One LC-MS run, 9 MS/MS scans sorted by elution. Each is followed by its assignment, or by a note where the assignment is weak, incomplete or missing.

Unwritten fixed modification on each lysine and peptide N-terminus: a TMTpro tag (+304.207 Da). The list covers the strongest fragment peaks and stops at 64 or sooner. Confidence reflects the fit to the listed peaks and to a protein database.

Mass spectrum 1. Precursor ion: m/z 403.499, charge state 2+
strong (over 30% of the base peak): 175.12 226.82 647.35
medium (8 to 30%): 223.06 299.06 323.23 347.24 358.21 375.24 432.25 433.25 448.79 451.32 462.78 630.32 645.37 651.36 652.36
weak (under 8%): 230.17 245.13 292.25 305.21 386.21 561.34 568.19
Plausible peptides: none found

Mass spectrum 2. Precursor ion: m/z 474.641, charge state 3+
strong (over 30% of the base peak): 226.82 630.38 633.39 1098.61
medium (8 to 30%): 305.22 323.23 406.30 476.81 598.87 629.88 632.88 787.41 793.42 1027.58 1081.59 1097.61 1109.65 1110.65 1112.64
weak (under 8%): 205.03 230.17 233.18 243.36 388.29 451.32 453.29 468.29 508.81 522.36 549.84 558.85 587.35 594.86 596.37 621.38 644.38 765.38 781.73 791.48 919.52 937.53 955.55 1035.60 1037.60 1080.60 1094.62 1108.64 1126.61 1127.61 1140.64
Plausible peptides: no confident match

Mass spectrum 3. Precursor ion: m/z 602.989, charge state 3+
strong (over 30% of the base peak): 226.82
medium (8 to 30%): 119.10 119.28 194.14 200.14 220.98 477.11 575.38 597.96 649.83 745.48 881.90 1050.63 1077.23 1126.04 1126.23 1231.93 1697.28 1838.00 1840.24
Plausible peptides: unassigned

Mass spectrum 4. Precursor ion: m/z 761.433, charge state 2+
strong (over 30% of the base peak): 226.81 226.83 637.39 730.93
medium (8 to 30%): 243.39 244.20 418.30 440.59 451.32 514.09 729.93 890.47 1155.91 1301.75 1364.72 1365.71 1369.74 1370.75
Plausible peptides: unidentified

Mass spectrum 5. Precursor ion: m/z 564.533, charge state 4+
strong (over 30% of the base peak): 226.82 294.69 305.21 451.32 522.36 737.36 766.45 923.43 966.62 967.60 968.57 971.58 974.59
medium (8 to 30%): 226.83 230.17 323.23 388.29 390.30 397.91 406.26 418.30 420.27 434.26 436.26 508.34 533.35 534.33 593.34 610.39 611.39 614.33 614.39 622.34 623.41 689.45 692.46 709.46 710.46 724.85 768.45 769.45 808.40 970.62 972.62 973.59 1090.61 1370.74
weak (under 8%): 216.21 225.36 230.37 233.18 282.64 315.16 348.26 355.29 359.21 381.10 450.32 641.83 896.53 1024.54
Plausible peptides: no peptide assigned

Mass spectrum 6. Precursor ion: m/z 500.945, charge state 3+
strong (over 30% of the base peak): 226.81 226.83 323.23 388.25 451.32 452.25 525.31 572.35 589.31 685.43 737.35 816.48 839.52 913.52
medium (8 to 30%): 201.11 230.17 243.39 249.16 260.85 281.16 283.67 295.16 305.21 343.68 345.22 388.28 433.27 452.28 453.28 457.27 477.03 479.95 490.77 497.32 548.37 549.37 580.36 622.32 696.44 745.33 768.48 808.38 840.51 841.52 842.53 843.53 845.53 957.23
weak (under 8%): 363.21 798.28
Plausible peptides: unknown
Several fragments fit a peptide of similar m/z: M[+15.9949]HPMLNIAVR/3 at m/z 501.28, with y(3) 345.22, y(5) 572.35, b(2) 589.31, y(6) 685.43, y(7) 816.48, y(8) 913.52

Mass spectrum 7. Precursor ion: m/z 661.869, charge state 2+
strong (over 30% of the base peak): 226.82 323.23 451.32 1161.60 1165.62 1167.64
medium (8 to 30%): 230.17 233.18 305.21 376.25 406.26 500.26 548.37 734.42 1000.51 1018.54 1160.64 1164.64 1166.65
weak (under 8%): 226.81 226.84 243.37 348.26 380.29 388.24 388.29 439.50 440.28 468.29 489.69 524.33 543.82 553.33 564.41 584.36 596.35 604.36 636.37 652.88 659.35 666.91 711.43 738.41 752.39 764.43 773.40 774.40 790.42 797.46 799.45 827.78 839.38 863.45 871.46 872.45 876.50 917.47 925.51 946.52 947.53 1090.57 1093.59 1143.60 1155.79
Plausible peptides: unknown

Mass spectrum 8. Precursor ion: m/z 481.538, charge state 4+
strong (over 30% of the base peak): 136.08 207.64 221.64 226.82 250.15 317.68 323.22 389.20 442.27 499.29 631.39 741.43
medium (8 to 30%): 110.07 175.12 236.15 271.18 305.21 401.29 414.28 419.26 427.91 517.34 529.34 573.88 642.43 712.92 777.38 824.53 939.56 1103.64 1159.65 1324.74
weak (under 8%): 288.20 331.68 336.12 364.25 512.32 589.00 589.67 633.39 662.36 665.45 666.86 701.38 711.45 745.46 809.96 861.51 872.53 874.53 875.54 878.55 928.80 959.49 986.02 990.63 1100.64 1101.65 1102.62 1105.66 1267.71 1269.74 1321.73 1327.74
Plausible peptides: none found

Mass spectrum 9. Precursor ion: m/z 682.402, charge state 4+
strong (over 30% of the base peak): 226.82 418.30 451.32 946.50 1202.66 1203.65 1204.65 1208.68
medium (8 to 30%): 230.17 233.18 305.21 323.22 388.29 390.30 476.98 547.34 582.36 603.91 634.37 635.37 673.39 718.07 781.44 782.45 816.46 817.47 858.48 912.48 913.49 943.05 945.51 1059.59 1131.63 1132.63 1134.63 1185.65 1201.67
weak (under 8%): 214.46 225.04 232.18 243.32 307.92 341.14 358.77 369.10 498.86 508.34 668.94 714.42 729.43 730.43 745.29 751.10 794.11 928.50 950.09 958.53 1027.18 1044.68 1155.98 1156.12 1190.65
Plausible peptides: unassigned

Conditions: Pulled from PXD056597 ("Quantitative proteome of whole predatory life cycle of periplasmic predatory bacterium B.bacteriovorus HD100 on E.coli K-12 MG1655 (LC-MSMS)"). Species sampled: Bdellovibrio bacteriovorus HD100. Sample details: strain: HD100 and K-12 MG1655; material: cell pellet; genotype: wild type; medium: Ca/HEPES buffer. The peptides result from digestion with trypsin. MS used: Orbitrap Fusion Lumos.